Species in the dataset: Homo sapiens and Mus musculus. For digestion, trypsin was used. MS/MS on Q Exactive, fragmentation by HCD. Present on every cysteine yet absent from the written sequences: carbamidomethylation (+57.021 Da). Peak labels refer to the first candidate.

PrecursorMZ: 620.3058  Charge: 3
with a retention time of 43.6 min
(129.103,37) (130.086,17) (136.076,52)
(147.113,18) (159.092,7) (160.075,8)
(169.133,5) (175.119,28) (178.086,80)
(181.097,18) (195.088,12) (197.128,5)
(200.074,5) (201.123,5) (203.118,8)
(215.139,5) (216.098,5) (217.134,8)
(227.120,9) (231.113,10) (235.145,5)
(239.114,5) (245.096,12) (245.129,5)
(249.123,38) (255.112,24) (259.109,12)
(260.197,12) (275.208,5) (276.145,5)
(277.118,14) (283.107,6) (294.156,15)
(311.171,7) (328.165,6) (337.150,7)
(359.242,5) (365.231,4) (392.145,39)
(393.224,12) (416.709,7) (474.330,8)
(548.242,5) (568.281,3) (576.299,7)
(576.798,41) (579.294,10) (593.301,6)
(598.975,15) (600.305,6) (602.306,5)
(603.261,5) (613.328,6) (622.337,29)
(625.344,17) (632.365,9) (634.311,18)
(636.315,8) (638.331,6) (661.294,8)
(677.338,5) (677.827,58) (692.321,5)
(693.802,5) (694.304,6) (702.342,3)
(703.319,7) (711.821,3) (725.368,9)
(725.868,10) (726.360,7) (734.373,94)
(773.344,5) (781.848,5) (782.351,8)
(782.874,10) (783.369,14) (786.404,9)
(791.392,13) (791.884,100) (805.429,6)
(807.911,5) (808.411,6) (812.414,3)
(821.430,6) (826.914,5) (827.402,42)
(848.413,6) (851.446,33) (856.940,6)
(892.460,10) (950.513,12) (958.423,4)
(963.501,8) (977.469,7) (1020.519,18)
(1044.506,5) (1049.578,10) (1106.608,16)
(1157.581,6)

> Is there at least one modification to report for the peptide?
Yes. Modification list: oxidation on M1.

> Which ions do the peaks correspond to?
y1+: 147.113
y2+: 260.197
y4+: 474.330
y7+: 805.429
y8+: 892.460
y9+: 963.501
y10+: 1020.519
y11+: 1157.581
y11++: 579.294
y12++: 636.315
y14++: 734.373
y15++: 807.911
b2+: 245.096
y1-H2O+: 129.103
y1-NH3+: 130.086
y13-NH3++: 677.338
y14-H2O++: 725.368
y14-NH3++: 725.868
b2-CH4SO+: 181.097
b3-CH4SO+: 328.165
b6-CH4SO+: 638.331
p-CH4SO+++: 598.975
y15++ isotope: 808.411

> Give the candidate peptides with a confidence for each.
M(ox)PFPVNHGASSEDTLLK
Estimated probability: 0.99

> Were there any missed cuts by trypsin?
It has none.

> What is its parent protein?
Ubiquitin carboxyl-terminal hydrolase isozyme L1 (UCHL1, P09936, Homo sapiens), residues 179 to 195.

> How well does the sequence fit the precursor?
Against the calculated m/z of 620.3050, the error is +1.3 ppm.

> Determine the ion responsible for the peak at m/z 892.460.
The ion y8+ accounts for m/z 892.460: the last 8 residues (SSEDTLLK), charge 1+.